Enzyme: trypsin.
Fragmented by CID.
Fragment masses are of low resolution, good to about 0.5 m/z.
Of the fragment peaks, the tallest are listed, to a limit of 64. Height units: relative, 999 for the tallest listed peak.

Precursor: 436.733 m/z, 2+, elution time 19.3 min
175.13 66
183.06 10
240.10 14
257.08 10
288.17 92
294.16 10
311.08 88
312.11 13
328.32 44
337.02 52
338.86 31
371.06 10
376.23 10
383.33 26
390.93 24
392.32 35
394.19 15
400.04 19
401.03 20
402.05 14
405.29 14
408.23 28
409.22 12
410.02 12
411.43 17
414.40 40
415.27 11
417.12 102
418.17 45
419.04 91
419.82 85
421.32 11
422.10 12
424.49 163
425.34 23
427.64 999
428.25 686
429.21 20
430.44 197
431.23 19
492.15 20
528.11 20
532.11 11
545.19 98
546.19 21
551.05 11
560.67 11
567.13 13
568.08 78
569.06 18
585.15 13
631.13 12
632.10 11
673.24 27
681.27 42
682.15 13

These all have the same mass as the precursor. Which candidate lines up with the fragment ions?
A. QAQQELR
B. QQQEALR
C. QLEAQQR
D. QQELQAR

Answer: A
Totals of matched b and y ions: 8 for A, 4 for B, 4 for C and 2 for D.

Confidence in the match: 99%
Identified fragments: 175.13 -> y1, 288.17 -> y2, 311.08 -> b3-NH3, 417.12 -> y3, 427.64 -> precursor-H2O++, 545.19 -> y4, 546.19 -> y4 M+1, 568.08 -> b5-NH3, 569.06 -> b5-NH3 M+1, 673.24 -> y5, 681.27 -> b6-NH3, 682.15 -> b6-NH3 M+1